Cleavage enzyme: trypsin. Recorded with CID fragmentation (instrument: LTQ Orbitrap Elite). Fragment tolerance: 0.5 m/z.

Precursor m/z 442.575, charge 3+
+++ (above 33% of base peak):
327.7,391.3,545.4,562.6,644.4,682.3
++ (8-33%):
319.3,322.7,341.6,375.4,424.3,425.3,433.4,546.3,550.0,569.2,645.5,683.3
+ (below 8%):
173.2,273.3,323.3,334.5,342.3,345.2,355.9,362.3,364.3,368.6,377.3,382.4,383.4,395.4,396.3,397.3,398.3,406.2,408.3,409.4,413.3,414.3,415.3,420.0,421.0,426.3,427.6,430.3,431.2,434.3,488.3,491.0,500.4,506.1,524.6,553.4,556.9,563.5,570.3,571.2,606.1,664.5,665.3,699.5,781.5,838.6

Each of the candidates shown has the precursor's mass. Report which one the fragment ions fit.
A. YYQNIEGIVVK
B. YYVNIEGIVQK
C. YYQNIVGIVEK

Choice C, YYQNIVGIVEK. A count of matched b and y ions gives 7 for A, 2 for B and 11 for C.

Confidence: 99%
Ion assignments:
375.4,y3+
488.3,y4+
545.4,y5+
273.3,y5++
644.4,y6+
322.7,y6++
500.4,y9++
569.2,b4+
682.3,b5+
341.6,b5++
781.5,b6+
391.3,b6++
838.6,b7+
546.3,y5+ iso1
570.3,b4+ iso1
645.5,y6+ iso1
683.3,b5+ iso1